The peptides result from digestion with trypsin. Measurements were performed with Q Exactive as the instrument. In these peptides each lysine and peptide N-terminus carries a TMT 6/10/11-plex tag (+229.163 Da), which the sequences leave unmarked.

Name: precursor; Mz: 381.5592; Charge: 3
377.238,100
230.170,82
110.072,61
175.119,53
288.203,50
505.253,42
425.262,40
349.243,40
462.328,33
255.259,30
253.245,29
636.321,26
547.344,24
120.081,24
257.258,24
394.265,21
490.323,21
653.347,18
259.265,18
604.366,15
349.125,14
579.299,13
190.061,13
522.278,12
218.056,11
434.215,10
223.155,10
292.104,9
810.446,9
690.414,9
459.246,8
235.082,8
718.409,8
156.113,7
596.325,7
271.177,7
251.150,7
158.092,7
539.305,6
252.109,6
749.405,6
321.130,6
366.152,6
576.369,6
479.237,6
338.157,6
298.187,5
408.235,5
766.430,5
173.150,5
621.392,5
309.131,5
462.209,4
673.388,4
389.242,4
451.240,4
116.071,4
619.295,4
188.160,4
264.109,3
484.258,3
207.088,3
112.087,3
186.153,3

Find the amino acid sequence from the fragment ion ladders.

Since the precursor at m/z 381.5592 has charge 3+, its neutral mass is 1141.656 Da.

The y-ion series, read from the C-terminus, with a start of 19.018 (water plus a proton):
y1 175.119: +156.101 = R
y2 288.203: +113.084 = L/I
y3 425.262: +137.059 = H
y4 539.305: +114.043 = N
y5 596.325: +57.020 = G
y6 653.347: +57.022 = G
y7 766.430: +113.083 = L/I
Spacing between the final y ion and MH+: 376.23 = F with the terminal +229.16

b series, read from the N-terminus, beginning at a proton (1.007):
b1 377.238: +376.231 = F with the terminal +229.16
b2 490.323: +113.085 = L/I
b3 547.344: +57.021 = G
b4 604.366: +57.022 = G
b5 718.409: +114.043 = N
Remainder from the last b ion to MH+ minus water: 406.24 = an unresolved gap

So the match is FIGGNHIR, and its mass works out to 1141.656 Da. These steps cannot tell L from I.

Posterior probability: 99%
Peaks accounted for: 110.072 = imm. H; 112.087 = imm. R-NH3; 120.081 = imm. F; 158.092 = y1-NH3; 175.119 = y1; 223.155 = int. HI-CO; 230.170 = whole tag; 251.150 = int. HI; 252.109 = int. NH; 271.177 = y2-NH3; 288.203 = y2; 309.131 = int. GNH; 349.243 = a1; 366.152 = int. GGNH; 377.238 = b1; 408.235 = y3-NH3; 425.262 = y3; 462.328 = a2; 490.323 = b2; 522.278 = y4-NH3; 539.305 = y4; 547.344 = b3; 576.369 = a4; 579.299 = y5-NH3; 596.325 = y5; 604.366 = b4; 636.321 = y6-NH3; 653.347 = y6; 690.414 = a5; 718.409 = b5; 749.405 = y7-NH3; 766.430 = y7